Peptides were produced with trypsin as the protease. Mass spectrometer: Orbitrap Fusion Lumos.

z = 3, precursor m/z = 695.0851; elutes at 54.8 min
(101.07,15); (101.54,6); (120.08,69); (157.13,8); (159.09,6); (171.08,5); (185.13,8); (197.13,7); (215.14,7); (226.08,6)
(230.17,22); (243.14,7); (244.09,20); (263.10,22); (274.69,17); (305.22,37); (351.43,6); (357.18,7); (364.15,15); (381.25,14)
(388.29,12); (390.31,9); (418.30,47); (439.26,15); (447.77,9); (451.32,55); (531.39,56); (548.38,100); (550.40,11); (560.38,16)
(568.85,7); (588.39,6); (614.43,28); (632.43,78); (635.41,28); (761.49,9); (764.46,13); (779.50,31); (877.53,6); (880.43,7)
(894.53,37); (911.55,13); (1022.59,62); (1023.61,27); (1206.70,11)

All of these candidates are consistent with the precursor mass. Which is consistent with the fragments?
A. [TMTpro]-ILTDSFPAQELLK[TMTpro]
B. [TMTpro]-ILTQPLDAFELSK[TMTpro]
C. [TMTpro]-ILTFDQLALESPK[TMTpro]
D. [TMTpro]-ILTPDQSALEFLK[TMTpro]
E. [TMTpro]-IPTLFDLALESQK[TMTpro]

C, which is [TMTpro]-ILTFDQLALESPK[TMTpro]. Matched b and y ions stand at 4 for A, 4 for B, 14 for C, 4 for D and 2 for E.

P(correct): 99%
Fragment ions: 548.38 is y2; 632.43 is b3; 120.08 is imm F; 1022.59 is b6; 531.39 is b2; 451.32 is y1; 418.30 is b1; 305.22 is cleaved tag; 894.53 is b5; 779.50 is b4; 614.43 is b3-H2O; 635.41 is y3; 263.10 is FD internal; 244.09 is DQ internal; 274.69 is y2^2+; 439.26 is y5^2+; 364.15 is TFD internal; 101.07 is imm Q; 764.46 is y4; 1206.70 is b8; 390.31 is a1; 761.49 is b4-H2O; 185.13 is LA internal; 157.13 is LA-CO internal; 243.14 is LE internal; 357.18 is DQL internal; 877.53 is y5